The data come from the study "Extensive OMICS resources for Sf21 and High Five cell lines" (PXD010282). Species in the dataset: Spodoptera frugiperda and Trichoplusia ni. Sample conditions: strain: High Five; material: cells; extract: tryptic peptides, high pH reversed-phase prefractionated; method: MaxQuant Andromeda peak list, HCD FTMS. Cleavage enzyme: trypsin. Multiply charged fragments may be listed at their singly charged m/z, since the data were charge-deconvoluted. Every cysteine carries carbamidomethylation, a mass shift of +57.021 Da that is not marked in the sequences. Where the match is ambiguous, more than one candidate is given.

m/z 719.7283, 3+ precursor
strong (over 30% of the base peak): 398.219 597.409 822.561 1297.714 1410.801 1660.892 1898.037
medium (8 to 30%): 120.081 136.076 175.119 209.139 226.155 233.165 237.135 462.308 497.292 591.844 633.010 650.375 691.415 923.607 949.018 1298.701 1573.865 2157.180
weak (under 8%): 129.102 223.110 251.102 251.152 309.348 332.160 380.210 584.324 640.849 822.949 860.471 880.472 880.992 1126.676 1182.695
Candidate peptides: {"FIHVSYLN(deam)GSDTPKPLVLR": "confident, 99%"}
PTMs: deamidation on N8; Monoisotopic mass: 2156.1630 Da; Precursor mass error: +0.0 ppm; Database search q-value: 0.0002; Taxon: Trichoplusia ni; Observed mass: 2156.163 Da; Order not shown by the fragments: F1-I2, G9-D11, P13-K14, P15-L18
Fragment matches: y(1) +R 175.119, y(5) 597.409, y(7) +PK 822.561, y(8) +T 923.607, y(8)²⁺ 462.308, y(11) +GSD 1182.695, y(11)²⁺ 591.844, y(12) +N(deam) 1297.714, y(13) +L 1410.801, y(14) +Y 1573.865, y(15) +S 1660.892, y(17)²⁺ +HV 949.018, y(17)³⁺ 633.010, b(3) +FIH 398.219, b(4) +V 497.292, b(5) +S 584.324, b(7) +YL 860.471, y(12)-NH3²⁺ 640.849, b(3)-H2O 380.210, a(2) 233.165, p 2157.180, internal HV-CO 209.139, internal SY-CO 223.110, internal PK 226.155, internal HV 237.135, internal SY 251.102, internal IH 251.152, immonium F 120.081, immonium Y 136.076